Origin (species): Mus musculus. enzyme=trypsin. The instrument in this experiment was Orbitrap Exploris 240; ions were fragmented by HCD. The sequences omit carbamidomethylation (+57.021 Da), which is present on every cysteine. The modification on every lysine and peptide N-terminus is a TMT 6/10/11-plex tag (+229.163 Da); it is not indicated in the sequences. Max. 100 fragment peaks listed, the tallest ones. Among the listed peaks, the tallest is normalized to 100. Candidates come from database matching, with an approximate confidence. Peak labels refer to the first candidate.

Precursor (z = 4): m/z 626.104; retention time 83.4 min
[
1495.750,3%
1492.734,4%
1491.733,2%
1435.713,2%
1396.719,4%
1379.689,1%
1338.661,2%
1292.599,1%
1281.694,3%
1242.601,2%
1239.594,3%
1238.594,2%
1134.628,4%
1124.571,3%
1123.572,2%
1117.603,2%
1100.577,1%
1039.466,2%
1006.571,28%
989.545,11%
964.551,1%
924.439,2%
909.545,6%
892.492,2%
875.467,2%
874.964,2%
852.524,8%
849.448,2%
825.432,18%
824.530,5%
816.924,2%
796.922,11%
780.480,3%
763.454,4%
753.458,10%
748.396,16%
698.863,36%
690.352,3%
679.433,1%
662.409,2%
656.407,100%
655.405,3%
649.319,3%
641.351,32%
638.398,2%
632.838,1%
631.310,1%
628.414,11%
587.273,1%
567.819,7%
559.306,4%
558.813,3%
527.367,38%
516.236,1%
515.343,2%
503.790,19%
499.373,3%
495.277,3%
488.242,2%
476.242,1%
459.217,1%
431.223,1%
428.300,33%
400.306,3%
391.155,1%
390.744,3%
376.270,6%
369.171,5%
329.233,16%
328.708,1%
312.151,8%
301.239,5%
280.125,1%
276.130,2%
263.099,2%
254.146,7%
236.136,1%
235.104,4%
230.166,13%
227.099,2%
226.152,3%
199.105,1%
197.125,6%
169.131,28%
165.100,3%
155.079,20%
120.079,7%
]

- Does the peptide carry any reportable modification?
  The answer is no.

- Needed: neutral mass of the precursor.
  Using (m/z − 1.00728) × 4, the mass is 2500.387 Da.

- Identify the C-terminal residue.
  Residue: lysine (K).

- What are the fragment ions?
  120.079,Imm-F
155.079,internal GP
169.131,internal PV-28
197.125,internal PV
199.105,internal EP-28
227.099,internal EP
230.166,whole tag
235.104,internal DF-28
254.146,internal PVG
263.099,internal DF
276.130,internal FQ
301.239,a1
312.151,internal PVD
329.233,b1
369.171,internal GPVD
376.270,y1
390.744,y4(2+)
391.155,internal DFQ
400.306,a2
428.300,b2
459.217,internal PVDF
495.277,y6-17(2+)
499.373,a3
503.790,y6(2+)
515.343,y2-17
527.367,b3
558.813,y7-18(2+)
559.306,y7-17(2+)
567.819,y7(2+)
587.273,internal PVDFQ
628.414,a4
631.310,internal PETFR
632.838,y8-17(2+)
638.398,b4-18
641.351,y8(2+)
656.407,b4
662.409,y3-17
679.433,y3
690.352,y9-17(2+)
698.863,y9(2+)
748.396,y10(2+)
753.458,b5
763.454,y4-17
780.480,y4
796.922,y11(2+)
816.924,y12-17(2+)
824.530,a6
825.432,y12(2+)
852.524,b6
874.964,y13(2+)
875.467,y13(2+) isotope
892.492,y5-17
909.545,b7
989.545,y6-17
1006.571,y6
1117.603,y7-17
1134.628,y7
1281.694,y8
1379.689,y9-17
1396.719,y9

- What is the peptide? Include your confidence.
  VVVEPVGPVDFQPETFRK
Confidence: confident, 99%

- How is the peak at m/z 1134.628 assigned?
  The ion y7 accounts for m/z 1134.628: the last 7 residues (QPETFRK), charge 1+.

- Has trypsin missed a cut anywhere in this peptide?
  Number missed: 1, directly after R17.

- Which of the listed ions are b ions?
  b1, b2, b3, b4, b5, b6 and b7.